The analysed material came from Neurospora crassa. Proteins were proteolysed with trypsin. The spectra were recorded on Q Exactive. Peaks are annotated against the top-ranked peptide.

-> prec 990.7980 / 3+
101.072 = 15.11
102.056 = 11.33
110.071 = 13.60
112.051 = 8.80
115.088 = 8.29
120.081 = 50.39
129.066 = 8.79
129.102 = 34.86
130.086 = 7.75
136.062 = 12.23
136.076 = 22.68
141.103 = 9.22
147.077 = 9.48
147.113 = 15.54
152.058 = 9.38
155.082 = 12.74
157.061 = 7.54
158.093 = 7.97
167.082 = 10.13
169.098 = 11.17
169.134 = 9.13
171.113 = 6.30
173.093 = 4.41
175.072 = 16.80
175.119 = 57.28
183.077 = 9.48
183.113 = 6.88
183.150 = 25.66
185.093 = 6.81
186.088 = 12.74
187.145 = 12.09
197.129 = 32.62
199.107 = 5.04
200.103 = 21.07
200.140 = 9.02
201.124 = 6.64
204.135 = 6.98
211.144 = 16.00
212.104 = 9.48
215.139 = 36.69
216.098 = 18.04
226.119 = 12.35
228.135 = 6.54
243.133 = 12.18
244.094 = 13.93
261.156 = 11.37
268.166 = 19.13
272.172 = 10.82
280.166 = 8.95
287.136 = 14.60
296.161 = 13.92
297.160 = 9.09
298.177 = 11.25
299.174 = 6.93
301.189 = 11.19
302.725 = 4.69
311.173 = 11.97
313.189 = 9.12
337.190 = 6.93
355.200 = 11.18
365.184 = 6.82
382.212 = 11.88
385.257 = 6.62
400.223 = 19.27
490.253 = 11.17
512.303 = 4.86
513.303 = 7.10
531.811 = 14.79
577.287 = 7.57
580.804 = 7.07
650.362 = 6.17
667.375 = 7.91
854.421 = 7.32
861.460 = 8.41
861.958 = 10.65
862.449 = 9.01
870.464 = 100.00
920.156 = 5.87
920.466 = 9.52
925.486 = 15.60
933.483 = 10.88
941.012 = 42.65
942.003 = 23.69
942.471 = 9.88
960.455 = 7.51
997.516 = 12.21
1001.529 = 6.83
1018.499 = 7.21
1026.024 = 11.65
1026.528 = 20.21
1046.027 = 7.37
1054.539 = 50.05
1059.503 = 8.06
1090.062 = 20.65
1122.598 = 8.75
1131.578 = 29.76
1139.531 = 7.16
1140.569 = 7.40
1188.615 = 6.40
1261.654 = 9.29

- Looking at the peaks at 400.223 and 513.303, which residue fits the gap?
  The residue mass of leucine or isoleucine (L/I) is 113.084, which matches the gap of 113.080.

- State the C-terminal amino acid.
  It is arginine (R).

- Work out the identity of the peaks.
  y1 +R 175.119, y5(2+) 313.189, y9 1001.529, y11 +PY 1261.654, y15(2+) 870.464, b2 +LT 215.139, b4 +AN 400.223, b5 +L 513.303, y1-NH3 158.093, y6-NH3(2+) 355.200, y15-H2O(2+) 861.460, y15-NH3(2+) 861.958, y17-H3PO4(2+) 933.483, y19-H3PO4(2+) 997.516, y20-H3PO4(2+) 1026.024, y21-H3PO4(2+) 1054.539, y22-H3PO4(2+) 1090.062, b2-H2O 197.129, b3-H2O 268.166, b4-H2O 382.212, b7-H3PO4 667.375, a2 187.145, int. AGG 186.088, int. TAN 287.136, int. ANL 299.174, imm(Q) 101.072, imm(H) 110.071, imm(Y) 136.076, y20-H3PO4(2+) 13C 1026.528

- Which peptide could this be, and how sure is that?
  LTANLT[+79.9663]AGGGAGS[+79.9663]PPRQPYSTSTISLHR (prob. 0.98)

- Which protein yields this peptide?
  non-specific serine/threonine protein kinase (stk-38, Q7SBC1), residues 990 to 1017.

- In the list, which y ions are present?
  y1, y5, y9, y11 and y15.